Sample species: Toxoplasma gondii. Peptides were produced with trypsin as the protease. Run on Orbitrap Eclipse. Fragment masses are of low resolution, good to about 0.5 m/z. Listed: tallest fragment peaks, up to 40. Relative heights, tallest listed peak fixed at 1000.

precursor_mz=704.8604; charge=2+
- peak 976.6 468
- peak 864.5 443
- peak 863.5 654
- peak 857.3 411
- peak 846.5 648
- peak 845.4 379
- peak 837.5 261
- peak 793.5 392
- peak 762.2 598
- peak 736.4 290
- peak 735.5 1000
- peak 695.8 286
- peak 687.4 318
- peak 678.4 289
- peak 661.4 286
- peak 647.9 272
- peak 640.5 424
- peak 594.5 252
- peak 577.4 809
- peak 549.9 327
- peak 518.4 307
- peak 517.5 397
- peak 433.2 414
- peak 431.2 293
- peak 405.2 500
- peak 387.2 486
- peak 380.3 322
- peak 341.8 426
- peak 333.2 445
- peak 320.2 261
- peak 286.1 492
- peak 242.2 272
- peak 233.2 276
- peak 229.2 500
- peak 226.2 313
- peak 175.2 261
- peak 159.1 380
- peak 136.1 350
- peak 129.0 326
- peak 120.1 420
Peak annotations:
y3 +ADK 333.2
y5 +PF 577.4
y6 +T 678.4
y7 +G 735.5
y8 +Q 863.5
y9 +I 976.6
b2 +LN[Deamidated] 229.2
b3 +G 286.1
b4 +F 433.2
y6-NH3 661.4
a4 405.2
parent-H2O^2 695.8
imm(F) 120.1
y7+i 736.4
y8+i 864.5
Likeliest peptide: LN[Deamidated]GFIQGTPFADK - firm, 98%
Elemental formula: C65H97N15O20 | Bonds covered: 8 of 12 | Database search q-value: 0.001 | Protein match: Superoxide dismutase [Fe] (SOD2, A0A125YNW0) | Precursor neutral mass: 1407.706 Da | Order taken from the database: L1-N2, P9-F10, A11-K13